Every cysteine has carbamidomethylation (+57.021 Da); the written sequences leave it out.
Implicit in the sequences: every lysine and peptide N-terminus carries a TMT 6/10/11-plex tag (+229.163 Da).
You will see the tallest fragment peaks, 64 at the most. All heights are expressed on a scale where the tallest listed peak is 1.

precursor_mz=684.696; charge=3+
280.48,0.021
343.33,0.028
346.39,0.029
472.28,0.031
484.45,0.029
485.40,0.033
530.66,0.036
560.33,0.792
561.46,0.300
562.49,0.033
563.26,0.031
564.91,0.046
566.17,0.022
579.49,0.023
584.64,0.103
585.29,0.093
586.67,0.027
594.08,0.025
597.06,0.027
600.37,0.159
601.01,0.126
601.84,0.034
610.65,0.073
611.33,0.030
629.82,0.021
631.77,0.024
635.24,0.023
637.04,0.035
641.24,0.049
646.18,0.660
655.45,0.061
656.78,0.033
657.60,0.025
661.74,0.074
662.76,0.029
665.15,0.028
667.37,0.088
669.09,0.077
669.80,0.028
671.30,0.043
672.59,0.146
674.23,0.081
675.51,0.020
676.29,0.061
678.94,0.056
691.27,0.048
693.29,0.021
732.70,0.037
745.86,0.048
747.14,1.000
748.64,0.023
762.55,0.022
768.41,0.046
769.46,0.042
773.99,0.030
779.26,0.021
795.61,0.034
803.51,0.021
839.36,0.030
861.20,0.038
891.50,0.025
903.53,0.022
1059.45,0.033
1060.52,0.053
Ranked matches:
1) IENSLCICAAMPSK (prob. 0.99)
Mods: only the fixed ones
Chemical formula: C81[13C]8H152N20[15N]2O26S3
Calculated monoisotopic mass: 2051.0619 Da
Matched intensity: 59%
Backbone bonds with an ion: 6 of 13
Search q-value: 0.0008
Precursor neutral mass: 2051.066 Da
Order not shown by the fragments: N3-I7, C8-A9, P12-K14
Peak annotations: b1 at 343.33, b2 at 472.28, y3 at 560.33, y3 13C at 561.46, b9 2+ at 646.18, b10-H2O 2+ at 672.59, y4-NH3 at 674.23, y4 at 691.27, b11 2+ at 747.14, y5 at 762.55, b5-H2O at 768.41, b7 at 1059.45

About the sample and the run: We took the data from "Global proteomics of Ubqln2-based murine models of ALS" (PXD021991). Species in the dataset: Homo sapiens and Mus musculus. Sample conditions: material: hippocampus; tmt channels: Ubqln2 knockout and wild type littermates mixed; method: TMT10-plex SPS-MS3, Orbitrap Fusion; fraction: 1. Enzyme: trypsin. Fragmentation method: CID. Fragments were measured at unit resolution, so match them within 0.5 m/z.